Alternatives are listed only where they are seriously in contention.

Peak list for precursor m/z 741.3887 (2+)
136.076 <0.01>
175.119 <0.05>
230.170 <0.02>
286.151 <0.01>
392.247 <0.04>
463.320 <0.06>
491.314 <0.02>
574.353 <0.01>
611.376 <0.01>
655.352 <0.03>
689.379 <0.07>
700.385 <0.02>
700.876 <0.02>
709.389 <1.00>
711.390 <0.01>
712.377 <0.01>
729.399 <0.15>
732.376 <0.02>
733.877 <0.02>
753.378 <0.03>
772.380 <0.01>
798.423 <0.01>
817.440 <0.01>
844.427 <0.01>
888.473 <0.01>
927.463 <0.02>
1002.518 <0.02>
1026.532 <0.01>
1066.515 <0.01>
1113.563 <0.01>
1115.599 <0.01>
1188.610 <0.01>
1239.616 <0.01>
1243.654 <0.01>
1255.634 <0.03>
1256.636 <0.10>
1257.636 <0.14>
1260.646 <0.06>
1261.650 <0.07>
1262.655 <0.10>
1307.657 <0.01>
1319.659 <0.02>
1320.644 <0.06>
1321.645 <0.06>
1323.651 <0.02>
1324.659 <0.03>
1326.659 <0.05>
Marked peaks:
| m/z | ion |
|---|---|
| 175.119 | y1+ |
| 286.151 | y2-NH3+ |
| 392.247 | b1+ |
| 463.320 | a2+ |
| 491.314 | b2+ |
| 574.353 | b3-CH4SO+ |
| 689.379 | b4-CH4SO+ |
| 709.389 | parent-CH4SO++ |
| 712.377 | y6-NH3+ |
| 729.399 | y6+ |
| 732.376 | parent-H2O++ |
| 753.378 | b4+ |
| 817.440 | b5-CH4SO+ |
| 844.427 | y7+ |
| 888.473 | b6-CH4SO+ |
| 927.463 | y8-CH4SO+ |
| 1002.518 | b7-CH4SO+ |
| 1026.532 | y9-CH4SO+ |
| 1066.515 | b7+ |
| 1115.599 | b8-CH4SO+ |
| 1243.654 | b9-CH4SO+ |
| 1307.657 | b9+ |
Possible sequences:
- (tmtpro)-SVM(ox)DQANLQR (almost certain, 99%)
PTMs: a TMTpro tag on the N-terminus and oxidation on M3 | Formula: C54[13C]7H105N17[15N]2O21S | Precursor error: -0.0 ppm | Bond coverage: 6 of 9 | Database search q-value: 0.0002 | Species: Mus musculus | Order not shown by the fragments: Q5-N7, L8-Q9

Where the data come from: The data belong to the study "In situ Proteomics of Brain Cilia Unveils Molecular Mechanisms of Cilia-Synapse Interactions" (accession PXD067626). Organism: Mus musculus. Conditions of this sample: extract: streptavidin-enriched biotinylated proteins; fraction: fraction 5. Proteolytic enzyme: trypsin. Tandem mass spectra were obtained by HCD.